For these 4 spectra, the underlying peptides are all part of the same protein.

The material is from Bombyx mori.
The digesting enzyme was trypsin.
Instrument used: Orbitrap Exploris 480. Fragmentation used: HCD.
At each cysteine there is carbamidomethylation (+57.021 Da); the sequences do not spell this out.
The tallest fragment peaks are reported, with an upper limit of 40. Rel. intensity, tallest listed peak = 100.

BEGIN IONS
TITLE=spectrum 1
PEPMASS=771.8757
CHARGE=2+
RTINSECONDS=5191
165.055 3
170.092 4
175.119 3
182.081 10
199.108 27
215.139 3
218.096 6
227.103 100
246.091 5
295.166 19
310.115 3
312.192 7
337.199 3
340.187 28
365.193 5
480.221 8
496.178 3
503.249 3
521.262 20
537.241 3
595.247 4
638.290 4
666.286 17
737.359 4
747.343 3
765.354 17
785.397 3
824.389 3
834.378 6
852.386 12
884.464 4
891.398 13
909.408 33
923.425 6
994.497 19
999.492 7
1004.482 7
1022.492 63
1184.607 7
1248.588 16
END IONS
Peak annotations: {"182.081": "y1", "199.108": "internal PE-CO", "227.103": "internal PE", "295.166": "y2", "310.115": "internal GHD", "337.199": "a4", "340.187": "internal LPE", "365.193": "b4", "480.221": "b5", "503.249": "y4-H2O", "521.262": "y4", "537.241": "b6", "638.290": "a7", "666.286": "b7", "737.359": "a8", "747.343": "b8-H2O", "765.354": "b8", "824.389": "a9", "834.378": "b9-H2O", "852.386": "b9", "891.398": "b10-H2O", "909.408": "b10", "994.497": "a11", "1004.482": "b11-H2O", "1022.492": "b11", "1248.588": "b13"}
What it could be:
1. AVGHDGEVSGLPEIY: 0.99

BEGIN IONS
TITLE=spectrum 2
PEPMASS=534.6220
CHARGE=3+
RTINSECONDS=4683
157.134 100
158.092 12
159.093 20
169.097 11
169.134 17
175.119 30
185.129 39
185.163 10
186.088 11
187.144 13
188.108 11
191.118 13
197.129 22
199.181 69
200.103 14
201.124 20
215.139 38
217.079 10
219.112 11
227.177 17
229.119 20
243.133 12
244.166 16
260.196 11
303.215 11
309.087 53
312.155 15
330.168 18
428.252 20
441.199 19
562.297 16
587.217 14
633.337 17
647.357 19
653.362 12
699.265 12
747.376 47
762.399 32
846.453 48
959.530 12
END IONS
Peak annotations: {"157.134": "a2", "185.129": "b2", "303.215": "y2", "312.155": "internal LDT-H2O", "330.168": "internal LDT", "428.252": "internal TIVN", "562.297": "y5", "633.337": "y6", "747.376": "y7", "846.453": "y8", "959.530": "y9"}
What it could be:
1. ALELDTIVNASGDRK: 0.99

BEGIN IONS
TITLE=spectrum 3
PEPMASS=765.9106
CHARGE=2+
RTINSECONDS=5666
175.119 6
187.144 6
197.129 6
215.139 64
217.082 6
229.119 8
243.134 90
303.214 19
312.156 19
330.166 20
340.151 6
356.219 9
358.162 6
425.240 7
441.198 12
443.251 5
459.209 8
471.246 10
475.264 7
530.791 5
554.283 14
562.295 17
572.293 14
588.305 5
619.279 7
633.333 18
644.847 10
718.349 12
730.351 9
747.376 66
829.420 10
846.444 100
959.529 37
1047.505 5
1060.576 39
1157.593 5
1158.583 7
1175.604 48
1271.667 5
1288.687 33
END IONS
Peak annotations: {"215.139": "a2", "217.082": "internal DT", "229.119": "internal LD", "243.134": "b2", "303.214": "y2", "312.156": "internal LDT-H2O", "330.166": "internal LDT", "340.151": "internal ELD-H2O", "356.219": "b3", "358.162": "internal ELD", "443.251": "a4", "459.209": "internal ELDT", "471.246": "b4", "475.264": "y4", "530.791": "y10++", "554.283": "b5-H2O", "562.295": "y5", "572.293": "b5", "588.305": "y11++", "633.333": "y6", "644.847": "y12++", "730.351": "y7-NH3", "747.376": "y7", "829.420": "y8-NH3", "846.444": "y8", "959.529": "y9", "1060.576": "y10", "1157.593": "y11-H2O", "1158.583": "y11-NH3", "1175.604": "y11", "1271.667": "y12-NH3", "1288.687": "y12"}
What it could be:
1. LELDTIVNASGDRK: 0.99

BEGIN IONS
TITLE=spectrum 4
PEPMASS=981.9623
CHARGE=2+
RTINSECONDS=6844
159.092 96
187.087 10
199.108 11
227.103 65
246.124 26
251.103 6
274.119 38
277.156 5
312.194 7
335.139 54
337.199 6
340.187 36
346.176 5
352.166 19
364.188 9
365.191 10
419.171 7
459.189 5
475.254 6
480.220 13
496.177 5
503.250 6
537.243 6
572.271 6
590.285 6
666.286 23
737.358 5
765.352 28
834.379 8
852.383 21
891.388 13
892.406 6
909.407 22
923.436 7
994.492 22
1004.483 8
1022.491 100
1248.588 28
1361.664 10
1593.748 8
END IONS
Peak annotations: {"159.092": "Imm-W", "199.108": "internal PE-CO", "227.103": "internal PE", "246.124": "internal SW-CO", "251.103": "internal YS", "274.119": "internal SW", "277.156": "internal IY", "337.199": "a4", "340.187": "internal LPE", "346.176": "internal IYS-H2O", "352.166": "y2", "364.188": "internal IYS", "365.191": "b4", "480.220": "b5", "503.250": "internal PEIY", "537.243": "b6", "590.285": "internal PEIYS", "666.286": "b7", "737.358": "a8", "765.352": "b8", "834.379": "b9-H2O", "852.383": "b9", "909.407": "b10", "923.436": "y7-H2O", "994.492": "a11", "1004.483": "b11-H2O", "1022.491": "b11", "1248.588": "b13", "1361.664": "b14", "1593.748": "b16-H2O"}
What it could be:
1. AVGHDGEVSGLPEIYSWF: 0.99

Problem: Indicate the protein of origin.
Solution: 30K protein 7 (693043, H9B440).

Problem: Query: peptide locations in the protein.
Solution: ALELDTIVNASGDRK (228-242), LELDTIVNASGDRK (229-242), AVGHDGEVSGLPEIY (243-257), AVGHDGEVSGLPEIYSWF (243-260).

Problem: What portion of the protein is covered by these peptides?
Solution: 12% (33 of 264 residues).